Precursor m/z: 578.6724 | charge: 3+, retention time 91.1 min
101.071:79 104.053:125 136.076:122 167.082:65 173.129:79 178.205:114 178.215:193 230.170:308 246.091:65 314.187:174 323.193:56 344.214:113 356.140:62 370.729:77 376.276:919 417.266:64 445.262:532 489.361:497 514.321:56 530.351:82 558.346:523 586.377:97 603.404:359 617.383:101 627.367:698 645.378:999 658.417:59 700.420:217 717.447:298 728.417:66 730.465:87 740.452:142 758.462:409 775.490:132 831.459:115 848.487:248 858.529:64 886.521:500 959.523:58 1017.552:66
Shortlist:
  [+229.1629]-NTLSLQMNNLK[+229.1629] | 75%
Marked peaks: Imm-Q = 101.071, Imm-M = 104.053, whole tag = 230.170, int. MN = 246.091, b1 = 344.214, y1 = 376.276, a2 = 417.266, b2 = 445.262, y2 = 489.361, a3 = 530.351, b3 = 558.346, y3-17 = 586.377, y3 = 603.404, a4 = 617.383, b4-18 = 627.367, b4 = 645.378, y4-17 = 700.420, y4 = 717.447, a5 = 730.465, b5-18 = 740.452, b5 = 758.462, y5-17 = 831.459, y5 = 848.487, a6 = 858.529, b6 = 886.521, y6-17 = 959.523

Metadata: Taxonomy: Felis catus. Digestion enzyme: trypsin. Spectra were acquired on Orbitrap Fusion Lumos.